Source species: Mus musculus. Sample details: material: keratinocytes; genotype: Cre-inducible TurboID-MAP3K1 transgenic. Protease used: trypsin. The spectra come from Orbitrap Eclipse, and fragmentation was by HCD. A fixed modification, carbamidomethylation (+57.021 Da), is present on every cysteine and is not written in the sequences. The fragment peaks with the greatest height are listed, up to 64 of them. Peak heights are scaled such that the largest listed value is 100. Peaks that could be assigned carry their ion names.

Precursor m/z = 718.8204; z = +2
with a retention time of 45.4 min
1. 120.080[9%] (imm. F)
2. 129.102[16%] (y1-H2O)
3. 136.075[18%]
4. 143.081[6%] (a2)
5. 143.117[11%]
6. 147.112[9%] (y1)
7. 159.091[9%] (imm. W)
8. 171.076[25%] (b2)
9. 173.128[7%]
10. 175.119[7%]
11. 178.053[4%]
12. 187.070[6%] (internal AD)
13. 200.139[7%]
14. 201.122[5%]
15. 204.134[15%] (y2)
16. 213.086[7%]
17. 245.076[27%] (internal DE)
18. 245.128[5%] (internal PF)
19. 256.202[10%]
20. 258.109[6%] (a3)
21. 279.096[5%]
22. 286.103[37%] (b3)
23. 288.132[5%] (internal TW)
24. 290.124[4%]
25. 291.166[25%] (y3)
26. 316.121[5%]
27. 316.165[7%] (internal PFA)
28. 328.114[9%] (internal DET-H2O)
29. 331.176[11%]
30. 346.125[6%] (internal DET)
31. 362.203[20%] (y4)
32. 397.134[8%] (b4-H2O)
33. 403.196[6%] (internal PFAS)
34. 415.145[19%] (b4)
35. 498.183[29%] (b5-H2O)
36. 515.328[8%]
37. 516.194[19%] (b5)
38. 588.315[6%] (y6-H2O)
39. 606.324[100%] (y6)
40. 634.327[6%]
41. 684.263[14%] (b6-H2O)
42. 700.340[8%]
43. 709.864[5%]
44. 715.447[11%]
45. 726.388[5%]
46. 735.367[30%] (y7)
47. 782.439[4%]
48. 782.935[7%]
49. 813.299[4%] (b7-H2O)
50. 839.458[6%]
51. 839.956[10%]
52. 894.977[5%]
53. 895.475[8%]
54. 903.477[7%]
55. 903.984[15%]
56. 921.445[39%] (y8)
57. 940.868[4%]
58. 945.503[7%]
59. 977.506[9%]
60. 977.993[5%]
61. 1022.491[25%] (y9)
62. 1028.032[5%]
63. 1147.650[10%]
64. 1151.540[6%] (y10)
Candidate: (+27.99)-AADETWEPFASGK (85%) or something unlisted (15%)
Mods: formylation on the N-terminus
Elemental formula: C64H89N15O23
Monoisotopic mass: 1435.6256 Da
Mass error: +0.5 ppm
Matched intensity: 69%
Cleavages seen: 10 of 12
Species: Bos taurus
Order taken from the database: A1-A2, P8-F9